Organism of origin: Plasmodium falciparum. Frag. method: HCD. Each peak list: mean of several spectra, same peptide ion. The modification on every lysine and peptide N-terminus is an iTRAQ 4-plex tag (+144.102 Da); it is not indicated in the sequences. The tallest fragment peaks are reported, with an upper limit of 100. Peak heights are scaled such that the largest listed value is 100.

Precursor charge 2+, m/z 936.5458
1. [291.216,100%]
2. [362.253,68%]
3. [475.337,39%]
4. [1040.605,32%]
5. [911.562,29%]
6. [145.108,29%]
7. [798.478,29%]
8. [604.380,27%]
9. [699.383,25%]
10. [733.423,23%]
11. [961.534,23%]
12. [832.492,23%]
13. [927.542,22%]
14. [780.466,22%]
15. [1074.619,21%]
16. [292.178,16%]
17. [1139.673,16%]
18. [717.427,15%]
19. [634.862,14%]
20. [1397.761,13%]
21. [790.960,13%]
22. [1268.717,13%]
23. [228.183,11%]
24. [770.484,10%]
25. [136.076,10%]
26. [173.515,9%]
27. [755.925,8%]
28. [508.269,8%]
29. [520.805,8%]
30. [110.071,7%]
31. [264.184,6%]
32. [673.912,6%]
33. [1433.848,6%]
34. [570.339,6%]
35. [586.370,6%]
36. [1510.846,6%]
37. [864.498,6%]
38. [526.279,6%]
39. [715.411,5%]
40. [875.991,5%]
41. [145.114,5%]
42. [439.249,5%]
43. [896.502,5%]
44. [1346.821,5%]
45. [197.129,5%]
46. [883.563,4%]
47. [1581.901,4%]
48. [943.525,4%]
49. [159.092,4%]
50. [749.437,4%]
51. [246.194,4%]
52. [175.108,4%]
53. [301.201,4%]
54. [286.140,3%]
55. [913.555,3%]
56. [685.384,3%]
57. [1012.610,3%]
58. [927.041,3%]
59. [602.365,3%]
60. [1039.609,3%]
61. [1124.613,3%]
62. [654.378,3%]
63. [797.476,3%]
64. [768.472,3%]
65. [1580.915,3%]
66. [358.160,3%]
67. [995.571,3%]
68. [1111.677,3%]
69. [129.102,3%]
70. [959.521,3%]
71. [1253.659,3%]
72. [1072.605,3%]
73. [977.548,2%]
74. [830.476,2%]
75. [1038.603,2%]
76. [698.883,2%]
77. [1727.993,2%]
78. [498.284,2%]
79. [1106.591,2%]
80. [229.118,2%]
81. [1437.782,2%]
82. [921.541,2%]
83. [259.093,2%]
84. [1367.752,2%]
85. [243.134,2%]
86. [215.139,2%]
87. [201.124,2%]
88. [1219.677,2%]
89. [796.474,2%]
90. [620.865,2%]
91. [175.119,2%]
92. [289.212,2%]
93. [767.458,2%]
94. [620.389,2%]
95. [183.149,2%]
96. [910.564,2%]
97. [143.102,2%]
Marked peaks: tag ion at 145.108; int EV-CO at 201.124; int LE-CO at 215.139; int EV at 229.118; int LE at 243.134; int EE at 259.093; a1 at 264.184; y1 at 291.216; b1 at 292.178; int EVE at 358.160; y2 at 362.253; b2 at 439.249; y3 at 475.337; a3 at 498.284; b3-H2O at 508.269; b6²⁺ at 520.805; b3 at 526.279; b7²⁺ at 570.339; y4-H2O at 586.370; int SKLE at 602.365; y4 at 604.380; int FSKL at 620.389; b8²⁺ at 634.862; y9²⁺ at 673.912; b9²⁺ at 699.383; y5-H2O at 715.411; y10²⁺ at 717.427; y5 at 733.423; b10²⁺ at 755.925; a4 at 770.484; b4-H2O at 780.466; y11²⁺ at 790.960; b4 at 798.478; y6 at 832.492; a5 at 883.563; b5 at 911.562; p-H2O²⁺ at 927.542; y7-H2O at 943.525; y7 at 961.534; a6 at 1012.610; b6 at 1040.605; y8 at 1074.619; a7 at 1111.677; b7 at 1139.673; b8 at 1268.717; y9 at 1346.821; b9 at 1397.761; y10 at 1433.848; b10 at 1510.846; y11 at 1580.915; y11 iso1 at 1581.901
Interpretation: FFSKLEVEELAK (99%)
Calculated mass: 1871.0770 Da; Intensity explained: 82%; Stretches of unproven order: none